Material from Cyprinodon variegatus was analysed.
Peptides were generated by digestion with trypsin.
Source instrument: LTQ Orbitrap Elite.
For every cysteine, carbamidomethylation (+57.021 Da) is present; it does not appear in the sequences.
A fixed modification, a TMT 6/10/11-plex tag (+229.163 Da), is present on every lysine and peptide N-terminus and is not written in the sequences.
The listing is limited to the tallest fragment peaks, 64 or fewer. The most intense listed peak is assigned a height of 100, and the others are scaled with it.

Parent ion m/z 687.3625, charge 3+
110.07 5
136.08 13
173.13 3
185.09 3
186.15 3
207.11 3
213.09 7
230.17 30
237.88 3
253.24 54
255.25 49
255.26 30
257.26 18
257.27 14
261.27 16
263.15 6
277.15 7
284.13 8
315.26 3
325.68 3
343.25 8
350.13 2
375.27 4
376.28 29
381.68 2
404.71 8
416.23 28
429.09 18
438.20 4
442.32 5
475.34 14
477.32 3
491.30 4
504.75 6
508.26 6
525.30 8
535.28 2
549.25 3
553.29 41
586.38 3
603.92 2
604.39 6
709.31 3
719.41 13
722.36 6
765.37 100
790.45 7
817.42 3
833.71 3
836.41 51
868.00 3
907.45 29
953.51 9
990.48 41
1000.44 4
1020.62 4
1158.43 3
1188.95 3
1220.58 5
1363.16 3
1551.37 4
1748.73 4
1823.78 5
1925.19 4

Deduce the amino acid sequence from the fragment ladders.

Precursor: m/z 687.3625; charge: 3+; neutral mass: 2059.066 Da.

y series | from C-terminus | start H2O + H+ (19.018):
y1 376.28: +357.26 = K(+229.16)
y2 475.34: +99.06 = V
y3 604.39: +129.05 = E
y4 719.41: +115.02 = D
y5 790.45: +71.04 = A
y6 953.51: +163.06 = Y
From the last y ion to the whole peptide (MH+): 1106.56 = a stretch that the mass alone does not identify

Starting from a proton (1.007), the b series reads from the N-terminus:
b? 416.23: +415.22 = a mass that would fit W, or A + D, or E + G, after taking off the terminal +229.16
b? 553.29: +137.06 = H
b? 765.37: +212.08 = a mass that would fit D + P
b? 836.41: +71.04 = A
b? 907.45: +71.04 = A

Between the cleavages of b 907.45 and y 953.51, by the precursor mass: 200.12 = a mass that would fit L/I + S, or T + V

Reading, N- to C-terminus: [415.22 Da]H[212.08 Da]AA[200.12 Da]YADEVK (unresolved stretches are given as masses).

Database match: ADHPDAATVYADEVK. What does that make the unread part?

The gap of 415.22 is (tmt)-AD, calculated 415.227.
The gap of 212.08 is PD, calculated 212.080.
The gap of 200.12 is TV, calculated 200.116.
Whole peptide: calculated 2059.063 Da, measured 2059.066.

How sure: almost certain
Annotated peaks: {"y1": 376.28, "y2": 475.34, "y3": 604.39, "y4": 719.41, "y5": 790.45, "y6": 953.51, "b2": 416.23, "b3": 553.29, "b3 2+": 277.15, "b4 2+": 325.68, "b5": 765.37, "b6": 836.41, "b7": 907.45, "b8 2+": 504.75, "y3-H2O": 586.38, "b3-H2O": 535.28, "b8-H2O": 990.48, "a3": 525.30, "int. PD-CO": 185.09, "int. PD": 213.09, "int. PDA": 284.13, "int. YAD": 350.13, "imm. H": 110.07, "imm. Y": 136.08, "cleaved tag": 230.17}